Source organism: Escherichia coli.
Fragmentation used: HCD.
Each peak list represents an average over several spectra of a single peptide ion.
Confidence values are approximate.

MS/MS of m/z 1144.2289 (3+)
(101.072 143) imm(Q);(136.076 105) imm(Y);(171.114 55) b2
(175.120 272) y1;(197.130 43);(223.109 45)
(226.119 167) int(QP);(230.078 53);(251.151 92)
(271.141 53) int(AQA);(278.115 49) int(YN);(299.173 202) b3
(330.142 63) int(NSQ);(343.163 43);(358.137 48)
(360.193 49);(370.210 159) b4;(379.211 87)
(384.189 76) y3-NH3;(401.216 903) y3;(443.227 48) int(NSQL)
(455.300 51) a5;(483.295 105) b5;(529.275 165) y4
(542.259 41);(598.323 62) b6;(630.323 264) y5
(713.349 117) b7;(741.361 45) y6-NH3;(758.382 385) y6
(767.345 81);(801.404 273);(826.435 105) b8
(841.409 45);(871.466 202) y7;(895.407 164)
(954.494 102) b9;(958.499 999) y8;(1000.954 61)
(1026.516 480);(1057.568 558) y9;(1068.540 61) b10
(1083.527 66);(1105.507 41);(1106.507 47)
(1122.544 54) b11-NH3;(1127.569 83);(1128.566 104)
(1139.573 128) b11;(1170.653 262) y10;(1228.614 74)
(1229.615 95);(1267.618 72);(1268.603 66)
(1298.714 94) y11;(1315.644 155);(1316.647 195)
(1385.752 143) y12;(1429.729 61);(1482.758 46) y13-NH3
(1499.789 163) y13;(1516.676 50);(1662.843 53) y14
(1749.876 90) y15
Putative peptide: VAQALDDLQNAQN[Deamidated]DLASYNSQLVSLQTQPER
Probability: 98%
Runners-up: none close
Modifications: deamidation on N13 | Formula: C144H232N42O55 | From protein: Mechanosensitive channel MscK (mscK, P77338) | Species: Escherichia coli